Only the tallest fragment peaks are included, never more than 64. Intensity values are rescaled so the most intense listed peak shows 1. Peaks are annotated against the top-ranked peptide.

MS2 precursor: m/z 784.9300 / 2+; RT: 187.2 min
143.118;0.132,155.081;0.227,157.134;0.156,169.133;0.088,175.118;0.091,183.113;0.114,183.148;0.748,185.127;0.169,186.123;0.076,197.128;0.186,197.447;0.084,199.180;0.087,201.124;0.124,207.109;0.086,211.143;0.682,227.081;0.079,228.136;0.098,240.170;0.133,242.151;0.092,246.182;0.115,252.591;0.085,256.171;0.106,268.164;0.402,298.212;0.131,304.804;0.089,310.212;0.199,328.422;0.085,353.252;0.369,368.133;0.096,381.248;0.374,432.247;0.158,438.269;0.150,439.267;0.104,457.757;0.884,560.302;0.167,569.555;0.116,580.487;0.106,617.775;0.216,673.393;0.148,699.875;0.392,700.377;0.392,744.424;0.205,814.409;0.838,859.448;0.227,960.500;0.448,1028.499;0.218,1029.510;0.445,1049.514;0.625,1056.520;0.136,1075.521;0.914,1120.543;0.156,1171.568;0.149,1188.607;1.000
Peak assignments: 246.18 (y2), 432.25 (y4), 560.30 (y5), 744.42 (y7), 859.45 (y8), 960.50 (y9), 1075.52 (y10), 1188.61 (y11), 699.88 (y13++), 268.16 (b3), 381.25 (b4), 143.12 (a2), 240.17 (a3), 353.25 (a4), 700.38 (y13++ M+1)
ID: IGPILDTN[Deamidated]ALQGEVK (0.99)
Modified residues: deamidation on N8 | Elemental formula: C69H117N17O24 | Cleavages seen: 10 of 14 | Protein: Serine/threonine-protein phosphatase 2A 65 kDa regulatory subunit A beta isoform (PPP2R1B, P30154) | Neutral mass: 1567.845 Da

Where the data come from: This sample is of Homo sapiens origin. The study develops improved snoRNA-based (47snoMEN) vectors for gene knock-down and protein replacement in human cells. SILAC proteomics compared the steady-state proteome of a stable U2OS GFP-SMN1 protein replacement line made with the 47snoMEN vector against the parental U2OS line, in three independent experiments with peptide fractionation. Sample conditions: strain: U2OS; material: whole cell lysate; method: SILAC (light vs heavy arginine), Q Exactive Top10 DDA. For digestion, trypsin was used. Spectra were acquired by HCD fragmentation.